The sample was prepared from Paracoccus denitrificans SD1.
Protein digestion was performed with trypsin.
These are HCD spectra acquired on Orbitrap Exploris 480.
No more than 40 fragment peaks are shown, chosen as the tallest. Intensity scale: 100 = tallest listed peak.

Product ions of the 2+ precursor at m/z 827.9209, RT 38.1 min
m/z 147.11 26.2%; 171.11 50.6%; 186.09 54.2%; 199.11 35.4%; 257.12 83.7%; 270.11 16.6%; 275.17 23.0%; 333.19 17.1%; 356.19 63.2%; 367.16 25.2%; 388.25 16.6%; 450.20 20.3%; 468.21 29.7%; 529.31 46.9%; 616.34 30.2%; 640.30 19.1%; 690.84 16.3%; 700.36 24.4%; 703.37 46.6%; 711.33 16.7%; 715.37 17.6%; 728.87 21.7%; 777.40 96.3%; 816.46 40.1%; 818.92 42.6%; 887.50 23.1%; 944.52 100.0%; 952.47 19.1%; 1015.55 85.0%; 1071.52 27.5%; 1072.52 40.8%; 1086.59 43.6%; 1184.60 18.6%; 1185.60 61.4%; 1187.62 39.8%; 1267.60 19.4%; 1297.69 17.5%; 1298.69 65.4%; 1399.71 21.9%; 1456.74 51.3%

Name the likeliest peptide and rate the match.
TPGPDTAAGALSGGNLQK
Reliability: confident, 99%

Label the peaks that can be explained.
944.52: y10
777.40: y17²⁺
1015.55: y11
1456.74: y16
171.11: a2
703.37: y7
1086.59: y12
818.92: p-H2O²⁺
816.46: y8
1187.62: y13
199.11: b2
616.34: y6
468.21: b5
147.11: y1
367.16: internal-PGPD
700.36: y15²⁺
887.50: y9
275.17: y2
1399.71: y15
728.87: y16²⁺
450.20: b5-H2O
1267.60: b15
640.30: b7
952.47: b11
711.33: b8
270.11: internal-GPD
388.25: y3
Further peaks fit a co-eluting peptide: NAAVILNNQGEPVGTR [z=2] - b2 186.09, b3 257.12, y3 333.19, b4 356.19, y5 529.31, y7 715.37, y10 1071.52, y11 1184.60, y12 1297.69